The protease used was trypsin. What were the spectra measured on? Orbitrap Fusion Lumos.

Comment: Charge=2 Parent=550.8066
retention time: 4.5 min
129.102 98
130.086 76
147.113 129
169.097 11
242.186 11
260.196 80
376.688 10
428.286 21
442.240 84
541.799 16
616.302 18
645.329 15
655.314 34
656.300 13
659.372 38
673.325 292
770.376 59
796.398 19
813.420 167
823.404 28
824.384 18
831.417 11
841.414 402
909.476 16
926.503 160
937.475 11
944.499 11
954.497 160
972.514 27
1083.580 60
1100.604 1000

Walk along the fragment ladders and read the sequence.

The precursor appears at m/z 550.8066 with charge 2+; its neutral mass is 1099.599 Da.

Series: y; read from: C-terminus; start: water plus a proton (19.018):
y1 147.113: +128.095 = K
y2 260.196: +113.083 = L/I
y4 428.286: +168.090 = a gap that fits A + P (order open)
y ion 659.372: +231.086 = a gap that fits A + C(+57.02) (order open)
y ion 831.417: +172.045 = a gap that fits D + G (order open)
y ion 944.499: +113.082 = L/I
Delta mass, final y ion to intact peptide (MH+): 156.11 = R

Take a proton (1.007) as the start and read the b series from the N-terminus:
b ion 442.240: +441.233 = an open gap
b ion 616.302: +174.062 = maybe S + S
b ion 673.325: +57.023 = G
b ion 770.376: +97.051 = P
b ion 841.414: +71.038 = A
b ion 954.497: +113.083 = L/I
Delta (MH+ - H2O - last b): 128.10 = K

Putting the steps together: RL(172.045 Da)(174.062 Da)GPALK. This is not a full sequence. L stands for leucine or isoleucine, which have the same mass.

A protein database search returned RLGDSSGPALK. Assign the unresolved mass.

GD accounts for the 172.045 gap (calc. 172.048).
SS accounts for the 174.062 gap (calc. 174.064).
The whole peptide comes to 1099.599 Da, against 1099.599 measured.

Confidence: 0.99
What each peak is: y1-H2O 129.102 | y1-NH3 130.086 | y1 147.113 | int PA 169.097 | y2-H2O 242.186 | y2 260.196 | b8-H2O++ 376.688 | y4 428.286 | b4 442.240 | precursor-H2O++ 541.799 | b6 616.302 | a7 645.329 | b7-H2O 655.314 | b7-NH3 656.300 | y7 659.372 | b7 673.325 | b8 770.376 | a9 813.420 | b9-H2O 823.404 | b9-NH3 824.384 | y9 831.417 | b9 841.414 | a10 926.503 | b10-NH3 937.475 | y10 944.499 | b10 954.497 | precursor 1100.604